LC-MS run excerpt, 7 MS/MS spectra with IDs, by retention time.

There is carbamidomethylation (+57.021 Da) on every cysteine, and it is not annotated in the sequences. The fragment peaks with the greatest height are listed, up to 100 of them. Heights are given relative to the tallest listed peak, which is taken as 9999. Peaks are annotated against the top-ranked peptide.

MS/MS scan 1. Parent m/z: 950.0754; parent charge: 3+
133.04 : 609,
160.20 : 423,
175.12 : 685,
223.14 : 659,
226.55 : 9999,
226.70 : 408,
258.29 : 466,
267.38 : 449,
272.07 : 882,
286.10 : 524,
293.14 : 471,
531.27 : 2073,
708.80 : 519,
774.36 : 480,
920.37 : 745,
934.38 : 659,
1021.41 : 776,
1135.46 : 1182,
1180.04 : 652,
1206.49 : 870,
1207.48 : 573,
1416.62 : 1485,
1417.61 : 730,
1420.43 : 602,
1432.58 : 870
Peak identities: 175.12 (y(1)), 531.27 (y(4)), 774.36 (y(6)), 934.38 (y(7)), 1021.41 (y(8)), 1135.46 (y(9)), 1206.49 (y(10)), 1416.62 (y(12)), 920.37 (b(7)), 1432.58 (b(12)), 272.07 (b(2)-H2O), 133.04 (Imm-C(cam))
Assignment: [Acetyl]-SCSNLCRPCGPTPLANSCNEPCVR
Assignment confidence: high
Elemental formula: C111H182N38O40S5
Bond coverage: 9 of 23

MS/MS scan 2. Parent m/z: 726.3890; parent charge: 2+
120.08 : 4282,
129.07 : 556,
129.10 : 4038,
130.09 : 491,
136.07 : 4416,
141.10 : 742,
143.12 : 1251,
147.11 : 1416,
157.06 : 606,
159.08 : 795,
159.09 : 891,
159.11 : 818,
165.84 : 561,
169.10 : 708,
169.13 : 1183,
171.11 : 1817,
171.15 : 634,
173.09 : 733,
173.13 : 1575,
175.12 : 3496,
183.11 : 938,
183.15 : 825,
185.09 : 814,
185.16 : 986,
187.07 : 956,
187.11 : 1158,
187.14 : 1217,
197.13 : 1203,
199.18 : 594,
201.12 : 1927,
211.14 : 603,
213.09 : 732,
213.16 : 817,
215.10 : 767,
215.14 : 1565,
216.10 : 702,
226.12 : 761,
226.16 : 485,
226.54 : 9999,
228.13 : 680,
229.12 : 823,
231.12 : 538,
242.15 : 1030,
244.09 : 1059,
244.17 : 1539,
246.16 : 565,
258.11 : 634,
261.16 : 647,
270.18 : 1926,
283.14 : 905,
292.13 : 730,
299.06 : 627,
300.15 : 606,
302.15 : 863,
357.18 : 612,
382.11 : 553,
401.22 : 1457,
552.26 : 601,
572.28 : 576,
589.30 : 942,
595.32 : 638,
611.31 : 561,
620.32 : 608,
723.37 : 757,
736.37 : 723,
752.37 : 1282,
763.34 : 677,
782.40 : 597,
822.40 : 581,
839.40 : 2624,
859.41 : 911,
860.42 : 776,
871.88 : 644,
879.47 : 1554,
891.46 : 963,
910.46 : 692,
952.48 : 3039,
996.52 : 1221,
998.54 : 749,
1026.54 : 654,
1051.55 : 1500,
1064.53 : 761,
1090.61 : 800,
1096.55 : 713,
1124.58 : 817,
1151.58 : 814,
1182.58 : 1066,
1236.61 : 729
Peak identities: 175.12 (y(1)), 246.16 (y(2)), 589.30 (y(6)), 752.37 (y(7)), 839.40 (y(8)), 952.48 (y(9)), 1051.55 (y(10)), 1182.58 (y(11)), 171.11 (b(2)), 270.18 (b(3)), 401.22 (b(4)), 143.12 (a(2)), 292.13 (YAG internal), 302.15 (AVM internal), 136.07 (Imm-Y)
Assignment: VAVMVLSYAGQSAR
Assignment confidence: very high
Elemental formula: C63H106N18O19S
Bond coverage: 9 of 13

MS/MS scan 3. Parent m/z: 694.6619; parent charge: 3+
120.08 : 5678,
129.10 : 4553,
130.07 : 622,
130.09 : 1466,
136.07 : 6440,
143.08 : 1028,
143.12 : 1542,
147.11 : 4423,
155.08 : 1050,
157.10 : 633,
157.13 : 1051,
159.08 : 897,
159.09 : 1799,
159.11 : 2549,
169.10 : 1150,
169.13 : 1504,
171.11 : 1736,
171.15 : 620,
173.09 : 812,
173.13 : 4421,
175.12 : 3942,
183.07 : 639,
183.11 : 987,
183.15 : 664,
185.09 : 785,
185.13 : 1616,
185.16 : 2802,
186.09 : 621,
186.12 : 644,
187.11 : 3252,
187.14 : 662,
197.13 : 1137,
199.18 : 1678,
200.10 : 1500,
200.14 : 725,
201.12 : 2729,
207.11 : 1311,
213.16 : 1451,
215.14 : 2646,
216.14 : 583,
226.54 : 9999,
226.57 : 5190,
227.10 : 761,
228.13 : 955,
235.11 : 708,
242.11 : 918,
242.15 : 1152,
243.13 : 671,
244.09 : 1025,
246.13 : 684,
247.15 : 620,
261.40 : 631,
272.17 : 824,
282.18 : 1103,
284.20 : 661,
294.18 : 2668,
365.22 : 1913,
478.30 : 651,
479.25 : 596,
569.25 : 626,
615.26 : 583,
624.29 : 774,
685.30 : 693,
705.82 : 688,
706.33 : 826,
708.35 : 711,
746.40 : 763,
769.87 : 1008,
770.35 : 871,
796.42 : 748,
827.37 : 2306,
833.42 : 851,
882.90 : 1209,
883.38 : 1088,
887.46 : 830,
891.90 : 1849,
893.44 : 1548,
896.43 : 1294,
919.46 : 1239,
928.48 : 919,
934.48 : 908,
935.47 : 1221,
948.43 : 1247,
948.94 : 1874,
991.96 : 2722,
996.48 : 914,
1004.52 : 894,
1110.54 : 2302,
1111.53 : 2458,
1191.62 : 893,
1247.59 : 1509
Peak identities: 147.11 (y(1)), 294.18 (y(2)), 365.22 (y(3)), 183.11 (y(3)²⁺), 478.30 (y(4)), 896.43 (y(8)), 1110.54 (y(10)), 1247.59 (y(11)), 624.29 (y(11)²⁺), 705.82 (y(12)²⁺), 769.87 (y(14)²⁺), 827.37 (y(15)²⁺), 891.90 (y(16)²⁺), 948.43 (y(17)²⁺), 991.96 (y(18)²⁺), 187.11 (b(2)), 129.10 (y(1)-H2O), 130.09 (y(1)-NH3), 882.90 (y(16)-H2O²⁺), 883.38 (y(16)-NH3²⁺), 169.10 (b(2)-H2O), 282.18 (b(3)-H2O), 159.11 (a(2)), 244.09 (DGA internal), 120.08 (Imm-F), 136.07 (Imm-Y), 1111.53 (y(10) 13C)
Assignment: VSLEDGAYHDVDSSELAFK
Assignment confidence: very high
Elemental formula: C91H136N22O34
Bond coverage: 13 of 18

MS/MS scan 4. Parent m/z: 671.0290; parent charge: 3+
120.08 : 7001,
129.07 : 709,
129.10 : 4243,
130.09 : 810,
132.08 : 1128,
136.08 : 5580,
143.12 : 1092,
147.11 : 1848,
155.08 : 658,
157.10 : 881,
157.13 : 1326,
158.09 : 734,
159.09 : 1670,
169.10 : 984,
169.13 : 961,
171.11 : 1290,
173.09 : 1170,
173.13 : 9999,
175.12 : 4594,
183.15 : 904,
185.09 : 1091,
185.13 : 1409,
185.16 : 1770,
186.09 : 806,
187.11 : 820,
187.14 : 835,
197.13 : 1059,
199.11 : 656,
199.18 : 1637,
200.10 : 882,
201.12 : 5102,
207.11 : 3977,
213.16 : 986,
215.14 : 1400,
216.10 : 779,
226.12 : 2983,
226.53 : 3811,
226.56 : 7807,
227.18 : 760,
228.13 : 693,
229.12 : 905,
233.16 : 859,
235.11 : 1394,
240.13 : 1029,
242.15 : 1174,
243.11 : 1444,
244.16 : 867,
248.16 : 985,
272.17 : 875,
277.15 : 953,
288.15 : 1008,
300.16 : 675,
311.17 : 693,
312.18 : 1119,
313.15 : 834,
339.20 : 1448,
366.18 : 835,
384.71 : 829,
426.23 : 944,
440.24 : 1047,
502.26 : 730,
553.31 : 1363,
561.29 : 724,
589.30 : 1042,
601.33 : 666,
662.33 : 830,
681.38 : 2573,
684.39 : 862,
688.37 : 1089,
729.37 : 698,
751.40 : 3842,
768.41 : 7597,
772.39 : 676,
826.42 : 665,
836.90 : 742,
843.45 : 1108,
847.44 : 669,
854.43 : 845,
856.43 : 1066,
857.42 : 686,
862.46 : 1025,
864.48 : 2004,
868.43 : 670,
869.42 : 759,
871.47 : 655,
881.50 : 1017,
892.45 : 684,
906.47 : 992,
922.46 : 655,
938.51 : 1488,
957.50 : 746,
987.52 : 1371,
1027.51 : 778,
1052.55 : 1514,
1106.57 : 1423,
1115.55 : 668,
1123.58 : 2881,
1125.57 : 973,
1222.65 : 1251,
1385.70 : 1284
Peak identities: 175.12 (y(1)), 312.18 (y(2)), 440.24 (y(3)), 553.31 (y(4)), 681.38 (y(6)), 768.41 (y(7)), 384.71 (y(7)²⁺), 881.50 (y(8)), 938.51 (y(9)), 1052.55 (y(10)), 1123.58 (y(11)), 1222.65 (y(12)), 1385.70 (y(13)), 862.46 (y(16)²⁺), 201.12 (b(2)), 288.15 (b(3)), 158.09 (y(1)-NH3), 864.48 (y(8)-NH3), 1106.57 (y(11)-NH3), 772.39 (b(7)-NH3), 173.13 (a(2)), 216.10 (SGA internal), 242.15 (GAI internal), 243.11 (ANG internal), 313.15 (SPQ internal), 339.20 (PQL internal), 426.23 (SPQL internal), 502.26 (PQLY internal), 136.08 (Imm-Y)
Assignment: TVSPQLYVANGISGAIQHR
Assignment confidence: very high
Elemental formula: C88H143N27O27
Bond coverage: 14 of 18

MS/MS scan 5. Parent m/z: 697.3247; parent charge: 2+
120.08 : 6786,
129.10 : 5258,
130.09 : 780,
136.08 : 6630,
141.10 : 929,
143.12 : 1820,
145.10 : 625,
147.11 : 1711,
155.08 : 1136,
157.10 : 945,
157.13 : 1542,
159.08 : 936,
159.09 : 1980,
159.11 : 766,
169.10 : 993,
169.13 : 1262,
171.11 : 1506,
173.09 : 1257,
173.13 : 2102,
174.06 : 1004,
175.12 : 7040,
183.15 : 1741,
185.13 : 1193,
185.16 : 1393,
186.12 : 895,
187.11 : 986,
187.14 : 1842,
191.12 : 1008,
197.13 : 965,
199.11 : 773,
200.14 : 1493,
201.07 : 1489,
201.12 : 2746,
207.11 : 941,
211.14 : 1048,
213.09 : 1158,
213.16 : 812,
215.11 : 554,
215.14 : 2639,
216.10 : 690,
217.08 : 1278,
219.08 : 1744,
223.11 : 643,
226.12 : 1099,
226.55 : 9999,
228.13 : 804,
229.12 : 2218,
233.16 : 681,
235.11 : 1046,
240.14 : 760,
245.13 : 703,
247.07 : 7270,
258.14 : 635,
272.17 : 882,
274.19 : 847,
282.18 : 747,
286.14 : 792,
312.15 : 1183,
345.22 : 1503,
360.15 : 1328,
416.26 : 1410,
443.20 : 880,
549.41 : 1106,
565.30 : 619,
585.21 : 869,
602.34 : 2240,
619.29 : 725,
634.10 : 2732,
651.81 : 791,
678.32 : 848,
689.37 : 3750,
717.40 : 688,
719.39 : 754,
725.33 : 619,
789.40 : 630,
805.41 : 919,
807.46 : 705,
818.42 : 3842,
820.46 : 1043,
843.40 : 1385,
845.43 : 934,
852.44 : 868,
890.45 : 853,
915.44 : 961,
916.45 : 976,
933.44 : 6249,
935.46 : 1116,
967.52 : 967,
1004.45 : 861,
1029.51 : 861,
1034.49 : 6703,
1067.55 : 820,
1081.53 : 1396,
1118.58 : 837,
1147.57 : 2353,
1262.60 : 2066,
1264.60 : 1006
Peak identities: 175.12 (y(1)), 274.19 (y(2)), 345.22 (y(3)), 416.26 (y(4)), 602.34 (y(5)), 689.37 (y(6)), 818.42 (y(7)), 933.44 (y(8)), 1034.49 (y(9)), 1147.57 (y(10)), 1262.60 (y(11)), 247.07 (b(2)), 360.15 (b(3)), 915.44 (y(8)-H2O), 443.20 (b(4)-H2O), 219.08 (a(2)), 159.09 (Imm-W), 916.45 (y(8)-H2O 13C)
Assignment: MDLTDESWAAVR
Assignment confidence: very high
Elemental formula: C59H92N16O21S
Bond coverage: 11 of 11

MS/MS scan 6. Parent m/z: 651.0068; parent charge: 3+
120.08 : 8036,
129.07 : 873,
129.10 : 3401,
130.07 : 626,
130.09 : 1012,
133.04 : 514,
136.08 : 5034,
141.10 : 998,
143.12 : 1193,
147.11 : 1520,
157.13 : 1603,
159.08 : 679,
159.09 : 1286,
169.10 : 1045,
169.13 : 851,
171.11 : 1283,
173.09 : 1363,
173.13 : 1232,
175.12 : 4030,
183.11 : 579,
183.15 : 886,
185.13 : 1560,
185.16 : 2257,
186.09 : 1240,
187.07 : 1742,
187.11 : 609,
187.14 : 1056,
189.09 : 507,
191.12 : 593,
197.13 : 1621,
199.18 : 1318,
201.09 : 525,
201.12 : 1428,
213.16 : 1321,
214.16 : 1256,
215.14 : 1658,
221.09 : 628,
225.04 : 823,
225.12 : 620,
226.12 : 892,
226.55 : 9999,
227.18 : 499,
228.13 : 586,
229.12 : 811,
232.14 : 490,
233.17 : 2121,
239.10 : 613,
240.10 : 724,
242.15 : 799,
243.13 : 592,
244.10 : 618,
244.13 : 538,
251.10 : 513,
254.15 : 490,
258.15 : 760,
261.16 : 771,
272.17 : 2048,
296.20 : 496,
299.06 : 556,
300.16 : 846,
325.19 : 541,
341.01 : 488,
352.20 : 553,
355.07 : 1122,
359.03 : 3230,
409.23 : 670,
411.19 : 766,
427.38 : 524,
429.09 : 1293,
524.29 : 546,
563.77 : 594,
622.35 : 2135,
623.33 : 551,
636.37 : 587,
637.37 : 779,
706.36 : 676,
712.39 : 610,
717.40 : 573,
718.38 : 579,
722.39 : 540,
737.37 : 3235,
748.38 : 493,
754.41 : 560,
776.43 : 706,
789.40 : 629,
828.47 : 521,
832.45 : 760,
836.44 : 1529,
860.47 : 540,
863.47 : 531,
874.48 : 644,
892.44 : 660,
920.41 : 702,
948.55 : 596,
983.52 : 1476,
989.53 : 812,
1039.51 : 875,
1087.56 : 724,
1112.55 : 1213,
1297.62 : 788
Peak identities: 175.12 (y(1)), 272.17 (y(2)), 409.23 (y(3)), 622.35 (y(6)), 737.37 (y(7)), 836.44 (y(8)), 983.52 (y(9)), 1112.55 (y(10)), 1297.62 (y(12)), 242.15 (b(2)), 225.12 (b(2)-NH3), 411.19 (b(4)-NH3), 636.37 (b(6)-H2O), 214.16 (a(2)), 300.16 (LGE internal), 120.08 (Imm-F)
Assignment: QLGELLGQEFVDGGVHPR
Assignment confidence: very high
Elemental formula: C86H135N25O27
Bond coverage: 10 of 17

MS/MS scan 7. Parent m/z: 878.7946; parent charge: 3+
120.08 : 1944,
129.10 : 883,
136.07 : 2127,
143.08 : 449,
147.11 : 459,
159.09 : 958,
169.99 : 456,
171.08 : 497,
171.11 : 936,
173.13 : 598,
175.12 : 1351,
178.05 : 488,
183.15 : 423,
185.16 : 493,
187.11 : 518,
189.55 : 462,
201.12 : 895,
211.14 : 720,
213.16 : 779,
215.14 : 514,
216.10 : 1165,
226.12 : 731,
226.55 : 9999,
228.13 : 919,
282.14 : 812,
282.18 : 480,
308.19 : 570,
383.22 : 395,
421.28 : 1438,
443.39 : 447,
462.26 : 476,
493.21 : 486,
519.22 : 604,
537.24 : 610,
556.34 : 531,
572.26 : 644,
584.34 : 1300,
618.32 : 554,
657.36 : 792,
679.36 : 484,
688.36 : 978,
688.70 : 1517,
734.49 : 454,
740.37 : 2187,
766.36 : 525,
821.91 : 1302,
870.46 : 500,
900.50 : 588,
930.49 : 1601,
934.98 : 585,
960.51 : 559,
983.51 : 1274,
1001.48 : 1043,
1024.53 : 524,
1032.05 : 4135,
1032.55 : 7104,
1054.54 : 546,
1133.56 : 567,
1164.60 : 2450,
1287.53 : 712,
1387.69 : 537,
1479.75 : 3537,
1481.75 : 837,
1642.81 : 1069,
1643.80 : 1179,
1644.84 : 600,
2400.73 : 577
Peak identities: 175.12 (y(1)), 462.26 (y(4)), 930.49 (y(8)), 1164.60 (y(10)), 618.32 (y(11)²⁺), 1479.75 (y(13)), 740.37 (y(13)²⁺), 1642.81 (y(14)), 821.91 (y(14)²⁺), 934.98 (y(16)²⁺), 983.51 (y(17)²⁺), 1032.05 (y(18)²⁺), 216.10 (b(2)), 572.26 (b(6)), 766.36 (b(8)), 308.19 (PPL internal), 421.28 (PPLI internal), 584.34 (PPLIY internal), 120.08 (Imm-F), 136.07 (Imm-Y), 1032.55 (y(18)²⁺ 13C), 1643.80 (y(14) 13C)
Assignment: NTGPTTPPLIYPFAPHPEELSLSR
Assignment confidence: high
Elemental formula: C121H184N30O36
Bond coverage: 11 of 23

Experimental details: Sample details: material: tomb wall material. Proteins were proteolysed with trypsin. Spectra from Orbitrap Exploris 480.